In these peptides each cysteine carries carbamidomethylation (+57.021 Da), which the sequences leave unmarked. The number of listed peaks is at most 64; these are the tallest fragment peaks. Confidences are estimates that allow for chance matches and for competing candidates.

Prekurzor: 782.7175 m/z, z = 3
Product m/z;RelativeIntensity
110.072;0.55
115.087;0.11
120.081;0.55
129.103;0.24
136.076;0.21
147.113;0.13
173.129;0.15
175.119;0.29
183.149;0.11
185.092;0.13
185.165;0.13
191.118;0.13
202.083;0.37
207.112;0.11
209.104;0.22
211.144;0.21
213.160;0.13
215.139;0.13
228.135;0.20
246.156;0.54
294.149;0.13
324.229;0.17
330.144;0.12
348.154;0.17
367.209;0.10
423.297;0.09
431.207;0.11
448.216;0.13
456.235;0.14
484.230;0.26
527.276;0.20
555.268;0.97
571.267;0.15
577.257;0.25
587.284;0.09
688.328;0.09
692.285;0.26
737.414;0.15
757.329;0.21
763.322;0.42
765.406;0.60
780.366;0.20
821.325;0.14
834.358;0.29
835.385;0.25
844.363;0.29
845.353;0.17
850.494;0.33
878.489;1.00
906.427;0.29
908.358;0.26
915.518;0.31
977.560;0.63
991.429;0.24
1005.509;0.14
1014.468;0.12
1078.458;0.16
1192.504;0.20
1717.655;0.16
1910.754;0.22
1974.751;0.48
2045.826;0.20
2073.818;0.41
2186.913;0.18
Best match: AFQHAPLIVLNSFSGEGM[Oxidation]HM[Oxidation]K (almost certain)
Mods: oxidation on M18 and oxidation on M20
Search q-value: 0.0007
Order not shown by the fragments: A1-H4, P6-L7, L10-F13, G15-M18
Fragment assignments: immonium H 110.072, immonium F 120.081, y1-H2O+ 129.103, y1+ 147.113, a2+ 191.118, y2+ 294.149, internal PLI 324.229, b3-NH3+ 330.144, y3-CH4SO+ 367.209, internal PLIV 423.297, y3+ 431.207, a4+ 456.235, b4+ 484.230, a5+ 527.276, b5+ 555.268, y5-CH4SO+ 571.267, a7+ 737.414, y7-CH4SO+ 757.329, b7+ 765.406, y7+ 821.325, y8-CH4SO+ 844.363, a8+ 850.494, b8+ 878.489, y8+ 908.358, b9+ 977.560, y9-CH4SO+ 991.429, y10-CH4SO+ 1078.458, y11-CH4SO+ 1192.504

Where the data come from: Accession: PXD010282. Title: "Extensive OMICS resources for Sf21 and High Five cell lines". Organisms in this study: Spodoptera frugiperda and Trichoplusia ni. Digestion of the proteins employed trypsin. These are deconvoluted peaks, so an ion of higher charge, the precursor included, can appear at its 1+ m/z.